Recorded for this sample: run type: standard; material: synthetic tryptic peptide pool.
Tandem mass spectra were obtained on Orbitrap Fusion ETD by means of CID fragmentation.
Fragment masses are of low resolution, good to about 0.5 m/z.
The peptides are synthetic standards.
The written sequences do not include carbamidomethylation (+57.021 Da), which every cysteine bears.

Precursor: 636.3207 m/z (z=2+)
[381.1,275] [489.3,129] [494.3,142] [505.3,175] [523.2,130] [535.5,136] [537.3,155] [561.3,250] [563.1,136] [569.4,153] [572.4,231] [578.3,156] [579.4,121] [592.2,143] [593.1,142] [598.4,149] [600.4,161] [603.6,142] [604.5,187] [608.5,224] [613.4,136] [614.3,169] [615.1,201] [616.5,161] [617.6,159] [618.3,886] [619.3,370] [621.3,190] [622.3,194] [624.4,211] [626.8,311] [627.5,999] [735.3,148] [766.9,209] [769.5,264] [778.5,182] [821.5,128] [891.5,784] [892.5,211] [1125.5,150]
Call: HIENQLGVSFQ (confidence 99%)
Molecular formula: C56H86N16O18
Cleavages seen: 6 of 10
Observed mass: 1270.627 Da
Peptide ends: one end was not made by the enzyme
Residues whose order the peaks leave open: H1-E3, G7-V8, S9-F10
Identified fragments: y(3) = 381.1 | b(4) = 494.3 | y(5) = 537.3 | b(5) = 622.3 | parent-H2O 2+ = 627.5 | b(6) = 735.3 | y(7) = 778.5 | b(8) = 891.5 | y(8) = 892.5 | b(10) = 1125.5